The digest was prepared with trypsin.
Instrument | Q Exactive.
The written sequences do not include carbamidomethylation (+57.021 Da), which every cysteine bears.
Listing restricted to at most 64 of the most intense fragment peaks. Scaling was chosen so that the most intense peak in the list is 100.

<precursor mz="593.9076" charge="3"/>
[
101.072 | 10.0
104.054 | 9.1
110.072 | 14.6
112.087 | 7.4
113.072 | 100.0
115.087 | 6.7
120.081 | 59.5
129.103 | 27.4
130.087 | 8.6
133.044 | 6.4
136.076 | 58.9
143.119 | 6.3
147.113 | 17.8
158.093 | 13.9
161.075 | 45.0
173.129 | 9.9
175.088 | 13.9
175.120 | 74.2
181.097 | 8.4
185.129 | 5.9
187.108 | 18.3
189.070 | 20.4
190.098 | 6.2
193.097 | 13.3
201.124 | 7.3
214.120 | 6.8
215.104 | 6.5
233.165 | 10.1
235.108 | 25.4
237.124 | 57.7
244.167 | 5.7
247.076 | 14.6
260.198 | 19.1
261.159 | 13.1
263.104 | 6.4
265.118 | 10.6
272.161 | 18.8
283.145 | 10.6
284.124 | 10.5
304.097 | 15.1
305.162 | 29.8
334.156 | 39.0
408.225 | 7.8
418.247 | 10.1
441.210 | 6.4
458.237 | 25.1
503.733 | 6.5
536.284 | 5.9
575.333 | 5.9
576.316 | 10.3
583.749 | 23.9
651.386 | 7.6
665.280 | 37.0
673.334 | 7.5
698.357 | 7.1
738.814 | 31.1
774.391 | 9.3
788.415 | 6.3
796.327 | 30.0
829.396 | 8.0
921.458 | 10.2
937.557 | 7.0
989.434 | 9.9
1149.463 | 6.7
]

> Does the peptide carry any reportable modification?
No, nothing to report.

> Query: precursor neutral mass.
1778.701 Da, the result of (m/z minus 1.00728) times 3.

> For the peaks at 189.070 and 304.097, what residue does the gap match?
The match is aspartate (D): gap 115.027, residue mass 115.027.

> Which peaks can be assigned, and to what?
175.12 (y1 +R), 181.10 (y3++ +GE), 458.24 (y4 +P), 503.73 (y8++), 583.75 (y9++ +C), 665.28 (y10++ +Y), 738.81 (y11++ +F), 796.33 (y12++ +D), 189.07 (b2 +GM), 304.10 (b3 +D), 158.09 (y1-NH3), 441.21 (y4-NH3), 698.36 (y6-NH3), 829.40 (y7-NH3), 989.43 (y8-NH3), 1149.46 (y9-NH3), 161.08 (a2), 235.11 (DF-CO internal), 247.08 (MD internal), 263.10 (DF internal), 284.12 (PGE internal), 104.05 (imm. M), 112.09 (imm. R-NH3), 120.08 (imm. F), 133.04 (imm. C(cam)), 136.08 (imm. Y)

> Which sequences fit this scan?
GMDFYCCMTRPGER [firm]

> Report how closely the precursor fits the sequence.
Referenced to the computed m/z of 593.9072, the error is +0.7 ppm.

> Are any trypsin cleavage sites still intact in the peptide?
None.